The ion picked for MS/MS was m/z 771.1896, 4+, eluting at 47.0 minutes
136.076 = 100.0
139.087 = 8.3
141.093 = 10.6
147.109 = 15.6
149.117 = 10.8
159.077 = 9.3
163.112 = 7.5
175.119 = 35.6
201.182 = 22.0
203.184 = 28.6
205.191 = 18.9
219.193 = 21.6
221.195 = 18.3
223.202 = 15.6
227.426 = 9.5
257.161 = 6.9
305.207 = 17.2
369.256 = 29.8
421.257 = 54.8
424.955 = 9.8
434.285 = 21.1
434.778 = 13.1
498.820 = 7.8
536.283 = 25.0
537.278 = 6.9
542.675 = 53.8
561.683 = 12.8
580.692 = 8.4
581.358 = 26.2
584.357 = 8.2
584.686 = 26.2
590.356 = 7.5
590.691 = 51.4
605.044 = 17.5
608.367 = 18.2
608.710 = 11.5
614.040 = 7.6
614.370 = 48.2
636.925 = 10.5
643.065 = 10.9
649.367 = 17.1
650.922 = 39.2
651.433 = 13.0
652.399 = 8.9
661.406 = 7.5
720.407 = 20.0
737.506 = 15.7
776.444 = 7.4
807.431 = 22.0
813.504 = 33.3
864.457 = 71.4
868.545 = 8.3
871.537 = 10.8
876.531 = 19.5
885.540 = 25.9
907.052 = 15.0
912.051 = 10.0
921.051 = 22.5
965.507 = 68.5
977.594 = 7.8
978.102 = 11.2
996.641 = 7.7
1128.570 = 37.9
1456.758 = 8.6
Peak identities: 175.119 = y1; 421.257 = y3; 536.283 = y4; 649.367 = y5; 720.407 = y6; 807.431 = y7; 864.457 = y8; 965.507 = y9; 1128.570 = y10; 1456.758 = y14; 737.506 = b1; 369.256 = b1^2+; 868.545 = b2; 434.778 = b2^2+; 650.922 = b3^2+; 434.285 = b3^3+; 813.504 = b6^2+; 542.675 = b6^3+; 561.683 = b7^3+; 885.540 = b8^2+; 590.691 = b8^3+; 921.051 = b9^2+; 614.370 = b9^3+; 977.594 = b10^2+; 257.161 = y2-NH3; 876.531 = b8-H2O^2+; 912.051 = b9-H2O^2+; 159.077 = SA internal; 136.076 = imm(Y); 978.102 = b10^2+ isotope
Hits:
1. [+304.2054]-K[+304.2054]MK[+304.2054]PLDGSALYTGSALDFVR (0.99)
Mods: an iTRAQ 8-plex tag on the N-terminus, an iTRAQ 8-plex tag on K1 and an iTRAQ 8-plex tag on K3
Elemental formula: C118[13C]21H229N34[15N]3O38S
Precursor mass error: -5.4 ppm
Explained intensity: 67%
Backbone bonds with an ion: 16 of 19
Precursor neutral mass: 3080.729 Da
Order not fixed by the main ion series: P4-D6, F18-V19

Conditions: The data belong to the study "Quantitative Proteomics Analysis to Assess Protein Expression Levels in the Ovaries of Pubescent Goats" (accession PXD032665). The sample under study is from Capra hircus. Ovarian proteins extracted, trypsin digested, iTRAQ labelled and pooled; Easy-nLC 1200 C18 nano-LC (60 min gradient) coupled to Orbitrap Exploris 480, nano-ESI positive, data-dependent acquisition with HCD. The proteins underwent trypsin digestion.